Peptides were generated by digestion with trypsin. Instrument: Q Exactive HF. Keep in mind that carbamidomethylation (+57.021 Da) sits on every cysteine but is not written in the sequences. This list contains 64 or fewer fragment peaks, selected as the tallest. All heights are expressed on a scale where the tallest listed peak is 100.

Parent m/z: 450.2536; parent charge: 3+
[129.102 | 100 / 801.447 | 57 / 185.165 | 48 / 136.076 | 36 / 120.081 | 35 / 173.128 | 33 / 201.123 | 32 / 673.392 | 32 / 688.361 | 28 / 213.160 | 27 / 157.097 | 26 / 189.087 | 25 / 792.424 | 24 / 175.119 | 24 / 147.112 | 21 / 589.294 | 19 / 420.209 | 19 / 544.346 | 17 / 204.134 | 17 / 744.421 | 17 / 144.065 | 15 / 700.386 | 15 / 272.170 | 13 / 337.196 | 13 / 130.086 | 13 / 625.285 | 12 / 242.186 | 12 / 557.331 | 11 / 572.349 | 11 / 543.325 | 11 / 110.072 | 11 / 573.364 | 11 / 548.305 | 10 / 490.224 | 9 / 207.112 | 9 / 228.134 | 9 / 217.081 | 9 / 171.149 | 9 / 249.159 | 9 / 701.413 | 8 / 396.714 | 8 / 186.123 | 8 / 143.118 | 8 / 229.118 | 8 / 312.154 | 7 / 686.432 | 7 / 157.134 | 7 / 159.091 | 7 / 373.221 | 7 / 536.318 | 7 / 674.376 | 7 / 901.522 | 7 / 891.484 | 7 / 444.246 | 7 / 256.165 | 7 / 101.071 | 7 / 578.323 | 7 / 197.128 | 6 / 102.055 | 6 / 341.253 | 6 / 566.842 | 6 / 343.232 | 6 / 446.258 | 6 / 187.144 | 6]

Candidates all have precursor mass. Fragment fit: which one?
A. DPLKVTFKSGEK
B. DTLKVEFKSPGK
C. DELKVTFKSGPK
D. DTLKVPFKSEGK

DTLKVPFKSEGK, listed as D. How many b and y ions does each candidate match? 4 for A, 9 for B, 1 for C and 12 for D.

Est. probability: 0.99
Fragment assignments:
102.055 immonium E
120.081 immonium F
129.102 y1-H2O
130.086 y1-NH3
147.112 y1
186.123 y2-H2O
189.087 a2
204.134 y2
217.081 b2
312.154 b3-H2O
341.253 int(LKV)
343.232 int(TLK)
373.221 int(PFK)
396.714 y7++
420.209 y4
444.246 p-H2O+++
446.258 y8++
548.305 y5
557.331 b5
566.842 y10++
589.294 int(PFKSE)
792.424 y7
801.447 b7
891.484 y8